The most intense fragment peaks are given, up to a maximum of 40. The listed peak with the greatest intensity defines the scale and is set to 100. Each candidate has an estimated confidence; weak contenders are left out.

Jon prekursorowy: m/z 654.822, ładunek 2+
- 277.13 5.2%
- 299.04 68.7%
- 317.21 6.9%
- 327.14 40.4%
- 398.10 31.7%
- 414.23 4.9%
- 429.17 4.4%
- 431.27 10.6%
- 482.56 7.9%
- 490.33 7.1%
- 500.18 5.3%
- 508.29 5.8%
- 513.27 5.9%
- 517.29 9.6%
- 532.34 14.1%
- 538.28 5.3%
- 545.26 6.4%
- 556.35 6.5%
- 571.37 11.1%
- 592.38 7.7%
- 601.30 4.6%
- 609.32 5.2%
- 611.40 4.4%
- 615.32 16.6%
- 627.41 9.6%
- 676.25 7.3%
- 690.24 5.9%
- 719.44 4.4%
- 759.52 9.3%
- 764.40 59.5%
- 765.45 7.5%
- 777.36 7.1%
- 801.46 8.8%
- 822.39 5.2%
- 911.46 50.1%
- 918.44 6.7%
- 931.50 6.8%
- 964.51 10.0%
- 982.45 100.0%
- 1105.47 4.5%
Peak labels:
982.45 → y9
299.04 → a2
764.40 → y7
911.46 → y8
327.14 → b2
398.10 → b3
615.32 → y6-H2O
532.34 → y5
431.27 → y4
964.51 → y9-H2O
517.29 → a4
765.45 → y7 M+1
676.25 → b5
777.36 → b6
317.21 → y3
545.26 → b4
414.23 → y4-NH3
1105.47 → b9
Best match: YYAFMTTNLGK
Certainty: very strong
Mods: none | Chemical formula: C61H89N13O17S | Calculated mass: 1307.6220 Da | Share of listed intensity explained: 76% | Backbone bonds with an ion: 8 of 10 | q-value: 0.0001 | Residues the ladder does not order: G10-K11

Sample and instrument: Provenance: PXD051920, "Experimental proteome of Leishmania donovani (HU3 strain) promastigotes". Taxon: Leishmania donovani. Deep proteome profiling of Leishmania donovani HU3 promastigotes used for proteogenomic re-annotation of the genome, including new protein-coding genes, N-terminal extensions and post-translational modifications. A single cultured sample was digested by different procedures (S-Trap or in-gel, trypsin or chymotrypsin) and analysed by LC-MS/MS; there are no experimental groups. Sample conditions: strain: HU3; material: promastigote cells; time: mid-logarithmic growth phase; medium: RPMI with 10% fetal bovine serum and hemin. Peptides were generated by digestion with trypsin. Measurements were performed with LTQ Orbitrap Velos as the instrument. MS2 resolution: low (0.5 m/z tolerance).